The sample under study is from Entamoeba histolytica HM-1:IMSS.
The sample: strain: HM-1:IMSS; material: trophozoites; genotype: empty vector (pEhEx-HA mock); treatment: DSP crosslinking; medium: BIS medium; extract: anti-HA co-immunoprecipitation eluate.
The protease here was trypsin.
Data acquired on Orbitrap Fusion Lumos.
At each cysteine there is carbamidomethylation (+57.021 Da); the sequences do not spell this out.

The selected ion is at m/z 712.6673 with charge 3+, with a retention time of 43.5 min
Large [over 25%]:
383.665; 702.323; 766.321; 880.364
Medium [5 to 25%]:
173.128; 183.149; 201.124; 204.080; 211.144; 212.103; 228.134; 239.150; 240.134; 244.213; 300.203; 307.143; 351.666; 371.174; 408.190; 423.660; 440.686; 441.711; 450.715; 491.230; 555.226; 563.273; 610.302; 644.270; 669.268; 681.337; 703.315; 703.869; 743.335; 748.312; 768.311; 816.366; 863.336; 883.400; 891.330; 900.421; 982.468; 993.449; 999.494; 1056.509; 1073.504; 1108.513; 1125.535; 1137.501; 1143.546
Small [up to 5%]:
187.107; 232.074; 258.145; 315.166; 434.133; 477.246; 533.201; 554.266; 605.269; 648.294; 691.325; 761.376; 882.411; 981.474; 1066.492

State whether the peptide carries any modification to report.
Yes, list oxidation on M16.

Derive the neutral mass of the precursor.
It comes to 2134.980 Da, via (m/z − 1.00728) × 3.

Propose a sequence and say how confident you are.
{"QKPLCASDVGSLNPNM(ox)TCK": "99%"}

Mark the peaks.
ion	m/z
y2	307.143
y3	408.190
y4	555.226
y5	669.268
y6	766.321
y6++	383.665
y7	880.364
y7++	440.686
y8	993.449
y10	1137.501
b8	900.421
b8++	450.715
b9	999.494
b10	1056.509
b11	1143.546
y4-CH4SO	491.230
y5-CH4SO	605.269
y6-CH4SO	702.323
y6-H2O	748.312
y6-CH4SO++	351.666
y7-CH4SO	816.366
y7-NH3	863.336
y10-CH4SO	1073.504
b2-H2O	239.150
b2-NH3	240.134
b5-NH3	610.302
b6-NH3	681.337
b8-H2O	882.411
b8-NH3	883.400
b8-H2O++	441.711
b9-H2O	981.474
b9-NH3	982.468
b11-H2O	1125.535
b11-H2O++	563.273
internal-SL-CO	173.128
internal-PL-CO	183.149
internal-SL	201.124
internal-CA-CO	204.080
internal-PL	211.144
internal-NP	212.103
internal-LN	228.134
internal-CA	232.074
internal-GSL	258.145
internal-SLN	315.166
internal-PLC	371.174
internal-CASD	434.133
internal-PLCASD	644.270